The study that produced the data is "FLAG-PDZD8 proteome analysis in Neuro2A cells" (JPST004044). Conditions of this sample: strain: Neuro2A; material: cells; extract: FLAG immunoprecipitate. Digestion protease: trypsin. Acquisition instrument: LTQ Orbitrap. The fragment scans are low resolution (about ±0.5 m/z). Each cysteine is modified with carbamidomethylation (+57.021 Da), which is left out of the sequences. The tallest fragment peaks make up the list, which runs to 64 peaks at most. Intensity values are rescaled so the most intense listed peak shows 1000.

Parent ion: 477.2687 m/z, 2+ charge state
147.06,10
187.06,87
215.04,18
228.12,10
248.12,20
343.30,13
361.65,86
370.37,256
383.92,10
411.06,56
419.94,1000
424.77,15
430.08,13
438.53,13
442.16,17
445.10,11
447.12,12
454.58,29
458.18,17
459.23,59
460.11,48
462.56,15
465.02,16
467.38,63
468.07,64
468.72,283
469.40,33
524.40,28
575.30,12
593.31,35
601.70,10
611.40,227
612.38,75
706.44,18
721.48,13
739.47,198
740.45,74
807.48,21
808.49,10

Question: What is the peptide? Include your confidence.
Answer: {"DVKSYLTK": "almost certain"}

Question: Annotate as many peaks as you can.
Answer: a2 187.06, y2 248.12, y6++ 370.37, y7++ 419.94, y4 524.40, b5 593.31, y5 611.40, y5 isotope 612.38, b6 706.44, y6 739.47, y6 isotope 740.45, b7 807.48, b7 isotope 808.49